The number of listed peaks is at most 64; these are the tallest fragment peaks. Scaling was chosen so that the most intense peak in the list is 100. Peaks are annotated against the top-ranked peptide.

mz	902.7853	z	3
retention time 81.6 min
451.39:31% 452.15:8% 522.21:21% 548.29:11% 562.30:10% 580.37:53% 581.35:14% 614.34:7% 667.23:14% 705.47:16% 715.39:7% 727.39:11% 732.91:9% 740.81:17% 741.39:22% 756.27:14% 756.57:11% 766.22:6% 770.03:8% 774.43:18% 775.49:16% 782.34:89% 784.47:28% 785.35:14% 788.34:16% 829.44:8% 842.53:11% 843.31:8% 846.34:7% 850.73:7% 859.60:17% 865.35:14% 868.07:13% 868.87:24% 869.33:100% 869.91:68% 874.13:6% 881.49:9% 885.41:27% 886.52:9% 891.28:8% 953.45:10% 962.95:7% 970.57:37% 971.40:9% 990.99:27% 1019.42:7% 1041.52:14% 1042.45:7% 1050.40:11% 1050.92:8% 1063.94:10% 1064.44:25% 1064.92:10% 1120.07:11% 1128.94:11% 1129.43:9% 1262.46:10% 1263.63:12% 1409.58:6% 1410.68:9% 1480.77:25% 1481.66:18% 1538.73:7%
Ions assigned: 451.39: y1; 580.37: y2; 727.39: y3; 784.47: y4; 970.57: y6; 1041.52: y7; 548.29: b2; 774.43: b4; 1409.58: b9; 705.47: b9(2+); 1480.77: b10; 740.81: b10(2+); 869.33: b13(2+); 1063.94: b17(2+); 562.30: y2-18; 881.49: y5-18; 756.57: b4-18; 581.35: y2 isotope; 785.35: y4 isotope; 971.40: y6 isotope; 1042.45: y7 isotope; 1481.66: b10 isotope
Proposed peptides:
#1 (tmtpro)-NELIDEEDFAGQAADGFEK(tmtpro) (99%)
Modified residues: a TMTpro tag on the N-terminus and a TMTpro tag on K19
Molecular formula: C106[13C]14H182N24[15N]4O42
Matched intensity: 43%
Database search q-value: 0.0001
Stretches of unproven order: N1-E2, D5-F9, G11-Q12, A14-D15

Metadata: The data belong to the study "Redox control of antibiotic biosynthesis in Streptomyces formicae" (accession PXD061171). The analysed material came from Streptomyces formicae. Conditions of this sample: material: whole-cell biomass; medium: SFM agar; time: 5 days growth. The protease used was trypsin. MS2 spectra: CID, acquired on Orbitrap Eclipse. Fragment masses are of low resolution, good to about 0.5 m/z.